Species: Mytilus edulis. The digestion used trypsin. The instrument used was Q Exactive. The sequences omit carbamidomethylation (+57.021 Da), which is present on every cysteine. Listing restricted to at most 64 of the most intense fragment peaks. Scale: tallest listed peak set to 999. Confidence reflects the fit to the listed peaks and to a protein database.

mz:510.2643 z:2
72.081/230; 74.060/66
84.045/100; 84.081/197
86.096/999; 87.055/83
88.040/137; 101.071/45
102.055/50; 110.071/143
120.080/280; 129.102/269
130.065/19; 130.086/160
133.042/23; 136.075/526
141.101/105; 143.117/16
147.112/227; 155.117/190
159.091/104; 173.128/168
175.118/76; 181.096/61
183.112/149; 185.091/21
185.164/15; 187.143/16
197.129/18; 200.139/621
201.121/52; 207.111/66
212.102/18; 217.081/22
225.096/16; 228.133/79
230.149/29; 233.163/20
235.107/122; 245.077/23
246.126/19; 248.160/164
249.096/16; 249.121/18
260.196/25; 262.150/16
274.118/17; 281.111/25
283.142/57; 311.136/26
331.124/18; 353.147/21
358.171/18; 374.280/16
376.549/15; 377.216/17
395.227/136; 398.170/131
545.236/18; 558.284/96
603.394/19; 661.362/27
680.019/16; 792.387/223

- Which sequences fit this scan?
  NISFYFTK
Confidence: confident
Also possible: none

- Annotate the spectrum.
    147.112 y_1+
  248.160 y_2+
  395.227 y_3+
  558.284 y_4+
  792.387 y_6+
  228.133 b_2+
  129.102 y_1-H2O+
  130.086 y_1-NH3+
  230.149 y_2-H2O+
  377.216 y_3-H2O+
  87.055 a_1+
  200.139 a_2+
  173.128 IS-CO internal
  183.112 IS-H2O internal
  201.121 IS internal
  207.111 SF-CO internal
  235.107 SF internal
  249.121 FT internal
  283.142 FY-CO internal
  311.136 FY internal
  398.170 SFY internal
  545.236 SFYF internal
  74.060 Imm-T
  84.081 Imm-K-NH3
  86.096 Imm-L/I
  120.080 Imm-F
  136.075 Imm-Y